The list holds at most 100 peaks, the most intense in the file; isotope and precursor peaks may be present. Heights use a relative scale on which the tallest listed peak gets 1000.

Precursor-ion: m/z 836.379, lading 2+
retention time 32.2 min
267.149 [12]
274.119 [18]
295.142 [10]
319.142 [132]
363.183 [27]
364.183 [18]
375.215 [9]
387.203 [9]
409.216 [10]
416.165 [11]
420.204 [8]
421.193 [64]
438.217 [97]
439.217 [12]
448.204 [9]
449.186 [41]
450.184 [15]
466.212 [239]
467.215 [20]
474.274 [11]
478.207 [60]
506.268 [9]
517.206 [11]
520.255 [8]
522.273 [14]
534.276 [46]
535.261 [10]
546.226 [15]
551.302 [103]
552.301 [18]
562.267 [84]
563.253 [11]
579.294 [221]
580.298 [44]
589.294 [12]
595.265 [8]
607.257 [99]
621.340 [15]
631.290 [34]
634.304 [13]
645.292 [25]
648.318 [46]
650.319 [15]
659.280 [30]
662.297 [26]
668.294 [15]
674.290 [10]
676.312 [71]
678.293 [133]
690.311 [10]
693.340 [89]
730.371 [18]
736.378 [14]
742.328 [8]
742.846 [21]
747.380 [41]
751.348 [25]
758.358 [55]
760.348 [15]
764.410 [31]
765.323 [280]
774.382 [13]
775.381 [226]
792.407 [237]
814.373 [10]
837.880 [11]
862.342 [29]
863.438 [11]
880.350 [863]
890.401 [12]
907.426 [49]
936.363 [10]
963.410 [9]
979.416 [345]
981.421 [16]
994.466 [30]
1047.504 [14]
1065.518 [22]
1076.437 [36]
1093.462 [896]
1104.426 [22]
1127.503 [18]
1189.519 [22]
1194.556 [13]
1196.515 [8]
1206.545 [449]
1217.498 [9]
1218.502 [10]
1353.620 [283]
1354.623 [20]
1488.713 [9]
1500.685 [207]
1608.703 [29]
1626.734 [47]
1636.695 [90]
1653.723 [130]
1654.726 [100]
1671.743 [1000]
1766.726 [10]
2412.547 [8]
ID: GNFFINVDSAEDGMR (confidence 99%)
Mods: none
Elemental formula: C71H106N20O25S
Theoretical neutral mass: 1670.7359 Da
Residues the ladder does not order: G1-N2, G13-R15
Interpreted peaks: precursor (1671.743); y10 (1093.462); y8 (880.350); y11 (1206.545); y9 (979.416); y12 (1353.620); y7 (765.323); b4 (466.212); b7 (792.407); b7-NH3 (775.381); b5 (579.294); y13 (1500.685); y6 (678.293); b3 (319.142); a5 (551.302); y5 (607.257); a4 (438.217); b6 (693.340); b5-NH3 (562.267); b6-NH3 (676.312); y4 (478.207); b8 (907.426); b5 M+1 (580.298); b4-NH3 (449.186); y10-NH3 (1076.437); a7 (764.410); b9 (994.466); y8-H2O (862.342); y3 (363.183); b10 (1065.518); y11-NH3 (1189.519); b4 M+1 (467.215); y12 M+1 (1354.623); a5 M+1 (552.301); b10-H2O (1047.504); int NFFI (522.273); b11 (1194.556); b8-NH3 (890.401); a4 M+1 (439.217); int FINV (474.274); b4-H2O (448.204); y11-NH3++ (595.265); y13-NH3++ (742.328)

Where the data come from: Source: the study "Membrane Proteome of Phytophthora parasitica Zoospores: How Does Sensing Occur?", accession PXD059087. The sample originates from Phytophthora nicotianae. Cleavage enzyme: trypsin. The measurements were made on timsTOF Pro.